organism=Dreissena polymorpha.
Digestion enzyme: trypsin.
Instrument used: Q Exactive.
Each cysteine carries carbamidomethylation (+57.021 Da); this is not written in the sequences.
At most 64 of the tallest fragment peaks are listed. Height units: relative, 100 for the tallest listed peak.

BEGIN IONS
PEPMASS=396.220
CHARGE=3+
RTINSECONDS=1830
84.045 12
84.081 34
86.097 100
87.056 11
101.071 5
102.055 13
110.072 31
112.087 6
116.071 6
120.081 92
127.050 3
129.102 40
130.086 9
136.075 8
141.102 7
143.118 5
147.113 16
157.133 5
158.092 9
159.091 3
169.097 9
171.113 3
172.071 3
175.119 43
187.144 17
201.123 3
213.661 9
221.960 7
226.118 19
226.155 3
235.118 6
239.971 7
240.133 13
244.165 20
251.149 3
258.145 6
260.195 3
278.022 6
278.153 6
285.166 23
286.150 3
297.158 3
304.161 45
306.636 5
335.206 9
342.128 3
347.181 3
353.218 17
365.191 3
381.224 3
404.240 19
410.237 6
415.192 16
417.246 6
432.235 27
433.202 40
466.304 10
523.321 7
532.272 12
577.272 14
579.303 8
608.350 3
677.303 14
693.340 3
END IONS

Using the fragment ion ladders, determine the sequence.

The uncharged mass of the precursor at m/z 396.220 (3+) is 1185.638 Da.

Here is the y series, read from the C-terminus and starting from water plus a proton (19.018):
y1 147.113: +128.095 = K
y2 244.165: +97.052 = P
y3 381.224: +137.059 = H
y5 608.350: +227.126 = a gap that could be A + R, or L/I + N, or Q + V
Subtract the last y ion from the whole peptide (MH+): 578.30 = a stretch of undetermined residues

b series | from N-terminus | start H+ (1.007):
b2 285.166: +284.159 = a gap that could be Q + R
b3 432.235: +147.069 = F
b4 579.303: +147.068 = F
b5 693.340: +114.037 = N

Joining the ladders at b 693.340 and y 381.224: 113.09 = L/I

Reading, N- to C-terminus: [284.159 Da]FFNLHPK (unresolved stretches are given as masses). I and L are not distinguished.

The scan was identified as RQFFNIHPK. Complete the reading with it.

284.159: RQ, 284.160 by calculation
Peptide mass: 1185.641 Da (calculated).

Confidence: probable, 95%
What each peak is: 84.045 -> imm Q-NH3; 84.081 -> imm K-NH3; 86.097 -> imm L/I; 87.056 -> imm N; 101.071 -> imm Q; 110.072 -> imm H; 112.087 -> imm R-NH3; 120.081 -> imm F; 129.102 -> y1-H2O; 130.086 -> y1-NH3; 147.113 -> y1; 226.155 -> y2-H2O; 244.165 -> y2; 285.166 -> b2; 365.191 -> int NIH; 381.224 -> y3; 404.240 -> a3; 432.235 -> b3; 579.303 -> b4; 608.350 -> y5; 693.340 -> b5